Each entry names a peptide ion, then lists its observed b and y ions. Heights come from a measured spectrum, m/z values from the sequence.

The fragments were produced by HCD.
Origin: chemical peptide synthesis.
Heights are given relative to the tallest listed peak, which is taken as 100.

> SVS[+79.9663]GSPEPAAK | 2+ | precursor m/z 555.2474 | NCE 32
147.1128 19 y1
187.1077 3 b2
218.1499 16 y2
258.1448 2 y5 2+
289.1870 5 y3
306.6712 5 y6 2+
354.1061 5 b3
386.2398 79 y4
515.2824 4 y5
612.3351 100 y6
699.3672 23 y7
756.3887 35 y8

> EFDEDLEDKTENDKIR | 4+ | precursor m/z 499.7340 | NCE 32
175.1190 30 y1
208.6526 8 y3 2+
266.1661 6 y4 2+
277.1183 4 b2
288.2030 24 y2
323.1876 17 y5 2+
335.1892 3 y8 3+
373.5315 16 y9 3+
387.7089 6 y6 2+
392.1452 2 b3
416.2980 39 y3
416.5457 8 y10 3+
438.2327 31 y7 2+
454.2404 43 y11 3+
492.5827 42 y12 3+
502.2802 53 y8 2+
531.3250 17 y4
535.5969 12 y13 3+
559.7936 87 y9 2+
573.9392 43 y14 3+
622.9620 1 y15 3+
624.3149 100 y10 2+
645.3679 29 y5
680.8570 54 y11 2+
738.3704 91 y12 2+
774.4105 20 y6
802.8917 9 y13 2+
860.4052 5 y14 2+
875.4581 31 y7
1003.5531 4 y8
1118.5801 4 y9
1247.6227 2 y10

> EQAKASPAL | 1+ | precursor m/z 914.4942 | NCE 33
258.1085 53 b2
300.1918 24 y3
329.1456 40 b3
387.2238 13 y4
457.2405 17 b4
528.2776 81 b5
586.3559 31 y6
615.3097 100 b6
657.3930 23 y7
783.3995 16 b8

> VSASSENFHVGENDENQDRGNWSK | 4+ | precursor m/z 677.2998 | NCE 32
147.1128 18 y1
187.1077 53 b2
234.1448 27 y2
258.1448 2 b3
345.1768 1 b4
374.1985 15 y6 2+
420.2242 8 y3
431.7119 1 y7 2+
450.2007 1 y11 3+
495.7412 3 y8 2+
534.2671 1 y4
552.7627 11 y9 2+
617.2840 26 y10 2+
628.9455 13 y16 3+
674.7974 4 y11 2+
675.2944 4 b7
677.9683 4 y17 3+
715.9826 12 y18 3+
731.8189 11 y12 2+
747.3896 10 y6
758.9968 12 y19 3+
762.9917 3 b21 3+
788.0075 31 y20 3+
796.3402 6 y13 2+
817.0182 68 y21 3+
824.8510 100 y14 2+
840.6972 57 y22 3+
862.4166 4 y7
869.7079 63 y23 3+
874.3851 55 y15 2+
942.9146 64 y16 2+
959.4218 9 b9
990.4752 2 y8
1016.4488 20 y17 2+
1058.4518 2 b19 2+
1073.4703 14 y18 2+
1104.5181 8 y9
1137.9916 6 y19 2+
1143.9840 5 b21 2+
1181.5076 11 y20 2+
1225.0236 8 y21 2+
1233.5607 4 y10
1348.5876 2 y11
1462.6306 2 y12
1648.6946 5 y14
1747.7631 2 y15

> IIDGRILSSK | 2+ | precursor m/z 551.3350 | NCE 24
147.1128 30 y1
227.1754 32 b2
234.1448 18 y2
321.1768 21 y3
342.2024 13 b3
380.7374 39 y7 2+
438.2509 24 y8 2+
494.7929 36 y9 2+
760.4676 22 y7
781.4930 25 b7
868.5251 22 b8
875.4945 100 y8
955.5571 26 b9
988.5786 13 y9

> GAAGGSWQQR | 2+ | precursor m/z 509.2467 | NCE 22
129.0659 19 b2
175.1190 10 y1
200.1030 26 b3
257.1244 16 b4
303.1775 13 y2
314.1459 9 b5
352.6774 1 y5 2+
381.1881 6 y6 2+
401.1779 11 b6
409.6988 20 y7 2+
431.2361 15 y3
445.2174 100 y8 2+
480.7359 6 y9 2+
587.2573 5 b7
617.3154 28 y4
704.3475 22 y5
715.3158 5 b8
761.3689 32 y6
818.3904 61 y7
843.3744 2 b9
889.4275 18 y8

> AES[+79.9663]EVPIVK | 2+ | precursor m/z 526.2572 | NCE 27
147.1128 34 y1
201.0870 52 b2
246.1812 18 y2
359.2653 4 y3
368.0854 6 b3
456.3181 100 y4
490.7386 10 y8 2+
497.1279 6 b4
555.3865 27 y5
596.1964 6 b5
684.4291 13 y6
851.4274 56 y7

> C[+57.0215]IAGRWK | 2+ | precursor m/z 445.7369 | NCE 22
147.1128 3 y1
274.1220 25 b2
309.1795 2 y5 2+
333.1921 2 y2
345.1591 6 b3
365.7216 3 y6 2+
372.6841 2 b6 2+
546.3147 16 y4
558.2817 2 b5
617.3518 100 y5
730.4359 4 y6
744.3610 4 b6

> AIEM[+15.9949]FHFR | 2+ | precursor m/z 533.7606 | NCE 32
175.1190 27 y1
185.1284 68 b2
303.6610 5 y4 2+
314.1711 18 b3
322.1874 55 y2
377.1787 19 y5 2+
441.7000 36 y6 2+
459.2463 51 y3
461.2065 6 b4
498.2420 25 y7 2+
606.3147 65 y4
608.2748 1 b5
745.3338 5 b6
753.3501 40 y5
882.3927 100 y6
892.4022 3 b7
995.4767 3 y7